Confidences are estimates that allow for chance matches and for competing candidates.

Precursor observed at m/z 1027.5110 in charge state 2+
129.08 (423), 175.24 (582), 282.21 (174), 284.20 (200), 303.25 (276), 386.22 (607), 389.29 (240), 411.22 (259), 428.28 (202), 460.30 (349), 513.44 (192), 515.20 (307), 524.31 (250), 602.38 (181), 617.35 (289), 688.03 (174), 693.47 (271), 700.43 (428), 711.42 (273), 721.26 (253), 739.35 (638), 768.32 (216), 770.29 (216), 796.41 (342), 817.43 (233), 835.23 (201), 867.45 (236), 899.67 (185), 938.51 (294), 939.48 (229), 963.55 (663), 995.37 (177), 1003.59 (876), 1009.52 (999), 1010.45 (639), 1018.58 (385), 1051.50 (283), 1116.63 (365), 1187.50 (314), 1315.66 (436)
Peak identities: y1 = 175.24; y3 = 389.29; y4 = 460.30; y7 = 817.43; y9 = 1003.59; y10 = 1116.63; y11 = 1187.50; y13 = 1315.66; y15++ = 770.29; y16++ = 835.23; y17++ = 899.67; y18++ = 963.55; b2 = 129.08; b4 = 386.22; b5 = 515.20; b6 = 602.38; b7 = 739.35; b8 = 796.41; b9 = 867.45; b10 = 938.51; b11 = 1051.50; b7-H2O = 721.26; a7 = 711.42; a8 = 768.32; precursor-H2O++ = 1018.58
Sequence: AGKEESHGAALGEEEVALTR
Certainty: 99%
Monoisotopic mass: 2053.0076 Da | Precursor error: -0.1 ppm | Intensity explained: 66% | Bond coverage: 14 of 19

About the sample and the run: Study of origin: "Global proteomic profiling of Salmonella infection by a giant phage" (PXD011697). The sample was taken from Salmonella phage SPN3US. Sample conditions: material: cells; medium: M9CA medium with glucose. Enzymatic digestion was performed using trypsin. Spectra were acquired on Orbitrap Fusion Lumos. Fragment m/z values are accurate only to about 0.5.